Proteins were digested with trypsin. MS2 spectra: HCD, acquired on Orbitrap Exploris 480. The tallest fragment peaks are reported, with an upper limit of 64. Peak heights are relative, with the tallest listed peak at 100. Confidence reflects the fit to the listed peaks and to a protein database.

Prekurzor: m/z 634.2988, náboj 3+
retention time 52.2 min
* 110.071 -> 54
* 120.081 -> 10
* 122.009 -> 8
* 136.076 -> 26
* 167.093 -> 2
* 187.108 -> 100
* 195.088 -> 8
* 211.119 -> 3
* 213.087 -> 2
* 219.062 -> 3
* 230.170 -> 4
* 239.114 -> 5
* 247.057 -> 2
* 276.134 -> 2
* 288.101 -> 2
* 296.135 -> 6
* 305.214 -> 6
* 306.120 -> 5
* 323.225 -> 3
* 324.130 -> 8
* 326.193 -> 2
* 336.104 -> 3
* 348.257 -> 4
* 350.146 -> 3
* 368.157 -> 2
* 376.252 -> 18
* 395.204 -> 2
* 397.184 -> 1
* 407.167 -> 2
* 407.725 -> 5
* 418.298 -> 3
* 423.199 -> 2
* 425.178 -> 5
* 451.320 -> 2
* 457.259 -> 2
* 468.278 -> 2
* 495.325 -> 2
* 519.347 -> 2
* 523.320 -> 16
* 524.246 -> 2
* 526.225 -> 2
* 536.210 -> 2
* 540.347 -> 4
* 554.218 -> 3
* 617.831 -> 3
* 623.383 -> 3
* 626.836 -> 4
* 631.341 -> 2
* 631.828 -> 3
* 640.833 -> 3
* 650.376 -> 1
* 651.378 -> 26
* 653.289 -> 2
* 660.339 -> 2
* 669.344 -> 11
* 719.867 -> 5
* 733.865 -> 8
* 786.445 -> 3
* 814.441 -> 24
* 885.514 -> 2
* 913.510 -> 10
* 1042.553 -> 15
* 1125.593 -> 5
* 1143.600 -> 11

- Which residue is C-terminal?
  Alanine, A.

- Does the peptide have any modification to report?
  Yes. To report: a TMTpro tag on the N-terminus and methylthio (MMTS) blocking on C12.

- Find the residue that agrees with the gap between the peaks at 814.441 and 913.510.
  The spacing comes out at 99.069. That corresponds to valine (V), residue mass 99.068.

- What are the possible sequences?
  (tmtpro)-AFQYVETHGEVC(mmts)PA [99%]

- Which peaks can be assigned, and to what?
  immonium H 110.071 | immonium F 120.081 | immonium Y 136.076 | int. HG-CO 167.093 | y2 187.108 | int. HG 195.088 | int. TH-CO 211.119 | int. C(mmts)P-CO 219.062 | int. TH 239.114 | int. C(mmts)P 247.057 | int. FQ 276.134 | int. THG 296.135 | intact tag 305.214 | int. HGE-H2O 306.120 | int. HGE 324.130 | y3 336.104 | a1 348.257 | int. ETH-H2O 350.146 | int. ETH 368.157 | b1 376.252 | int. HGEV 423.199 | int. ETHG 425.178 | a2 495.325 | b2 523.320 | a3 623.383 | b8-H2O²⁺ 631.828 | b8²⁺ 640.833 | b3 651.378 | b9-H2O²⁺ 660.339 | b9²⁺ 669.344 | b10²⁺ 733.865 | a4 786.445 | b4 814.441 | a5 885.514 | b5 913.510 | b6 1042.553 | b7-H2O 1125.593 | b7 1143.600

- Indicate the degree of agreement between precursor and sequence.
  The mass error is -3.9 ppm, as the calculated m/z is 634.3013.